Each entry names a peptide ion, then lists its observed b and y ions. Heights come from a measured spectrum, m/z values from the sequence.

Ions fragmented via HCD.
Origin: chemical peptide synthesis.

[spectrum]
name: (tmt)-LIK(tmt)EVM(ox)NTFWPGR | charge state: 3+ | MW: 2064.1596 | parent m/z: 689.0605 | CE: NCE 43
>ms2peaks
175.119|729 (y1+)
232.140|80 (y2+)
329.193|839 (y3+)
343.254|999 (b1+)
407.302|220 (b3++)
456.338|310 (b2+)
471.823|929 (b4++)
515.273|210 (y4+)
521.357|400 (b5++)
594.875|60 (b6++)
651.896|70 (b7++)
662.341|170 (y5+)
702.420|60 (b8++)
763.389|80 (y6+)
877.432|100 (y7+)
942.639|40 (b4+)

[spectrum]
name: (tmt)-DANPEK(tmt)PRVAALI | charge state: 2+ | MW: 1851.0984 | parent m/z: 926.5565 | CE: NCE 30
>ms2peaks
345.197|270 (b1+)
416.234|140 (b2+)
530.277|400 (b3+)
548.874|100 (y8++)
557.319|30 (b6++)
661.922|180 (y10++)
683.896|80 (b8++)
718.943|50 (y11++)
733.430|50 (b9++)
739.482|210 (y7+)
754.462|999 (y12++)
756.373|160 (b5+)
768.949|60 (b10++)
804.467|150 (b11++)
861.009|350 (b12++)
1096.740|170 (y8+)
1113.630|110 (b6+)
1322.836|220 (y10+)
1436.879|70 (y11+)
1507.916|100 (y12+)

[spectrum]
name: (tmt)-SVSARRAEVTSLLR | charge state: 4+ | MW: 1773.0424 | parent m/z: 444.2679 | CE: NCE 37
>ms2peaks
175.119|280 (y1+)
288.203|130 (y2+)
296.186|40 (b6+++)
317.202|40 (b1+)
362.879|180 (b8+++)
401.287|120 (y3+)
416.271|80 (b2+)
424.590|20 (y11+++)
429.584|40 (b10+++)
443.775|50 (b6++)
444.761|999 (y8++)
458.595|170 (b11+++)
486.623|30 (y13+++)
488.319|320 (y4+)
496.289|110 (b12+++)
503.303|20 (b3+)
522.812|50 (y9++)
533.984|60 (b13+++)
543.815|20 (b8++)
574.340|10 (b4+)
589.367|230 (y5+)
643.873|10 (b10++)
687.389|70 (b11++)
688.435|80 (y6+)
729.431|10 (y13++)
730.441|60 (b5+)
743.931|30 (b12++)
817.478|10 (y7+)
888.515|10 (y8+)

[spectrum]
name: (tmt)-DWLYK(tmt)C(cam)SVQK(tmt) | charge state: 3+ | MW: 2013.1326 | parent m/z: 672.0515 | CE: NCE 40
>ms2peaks
345.197|999 (b1+)
376.276|410 (y1+)
504.334|300 (y2+)
531.276|400 (b2+)
582.845|90 (b5++)
603.403|110 (y3+)
604.365|100 (y6++)
644.361|340 (b3+)
662.860|60 (b6++)
685.897|130 (y7++)
690.435|150 (y4+)
706.376|110 (b7++)
742.439|120 (y8++)
755.910|50 (b8++)
807.424|130 (b4+)
819.939|40 (b9++)
835.479|120 (y9++)
850.465|210 (y5+)
1207.723|20 (y6+)
1370.787|20 (y7+)

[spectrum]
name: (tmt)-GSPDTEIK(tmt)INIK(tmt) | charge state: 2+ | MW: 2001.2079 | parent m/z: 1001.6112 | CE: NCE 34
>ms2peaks
287.192|240 (b1+)
374.224|450 (b2+)
376.276|999 (y1+)
489.360|280 (y2+)
586.303|699 (b4+)
593.918|90 (y6++)
603.403|470 (y3+)
643.871|190 (b8++)
687.351|100 (b5+)
700.414|80 (b9++)
708.963|220 (y8++)
716.487|210 (y4+)
757.435|300 (b10++)
813.977|70 (b11++)
815.003|170 (y10++)
816.394|490 (b6+)
858.519|60 (y11++)
929.478|210 (b7+)
1073.745|240 (y5+)
1186.829|120 (y6+)
1286.736|320 (b8+)
1315.871|50 (y7+)
1399.820|150 (b9+)
1416.919|200 (y8+)
1513.863|170 (b10+)
1626.947|50 (b11+)
1628.999|130 (y10+)

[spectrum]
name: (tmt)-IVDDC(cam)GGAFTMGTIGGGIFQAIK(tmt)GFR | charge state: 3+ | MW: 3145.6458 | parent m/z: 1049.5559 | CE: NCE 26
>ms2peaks
175.119|180 (y1+)
343.254|340 (b1+)
379.209|170 (y3+)
442.323|170 (b2+)
557.350|649 (b3+)
598.361|150 (y8++)
654.903|60 (y9++)
672.377|699 (b4+)
683.414|90 (y10++)
711.925|180 (y11++)
736.467|160 (y4+)
740.435|360 (y12++)
796.977|160 (y13++)
832.407|110 (b5+)
847.501|110 (y14++)
876.012|250 (y15++)
889.429|70 (b6+)
920.588|130 (y6+)
941.532|180 (y16++)
946.450|140 (b7+)
992.056|340 (y17++)
1017.487|460 (b8+)
1065.590|170 (y18++)
1101.109|100 (y19++)
1158.130|150 (y21++)
1164.556|310 (b9+)
1195.715|450 (y8+)
1238.146|999 (y22++)
1265.603|240 (b10+)
1295.659|929 (y23++)
1308.799|80 (y9+)
1353.172|320 (y24++)
1365.820|100 (y10+)
1384.729|230 (b23++)
1396.644|160 (b11+)
1402.707|559 (y25++)
1422.842|210 (y11+)
1479.863|629 (y12+)
1486.774|210 (b25++)
1592.947|80 (y13+)
1751.017|80 (y15+)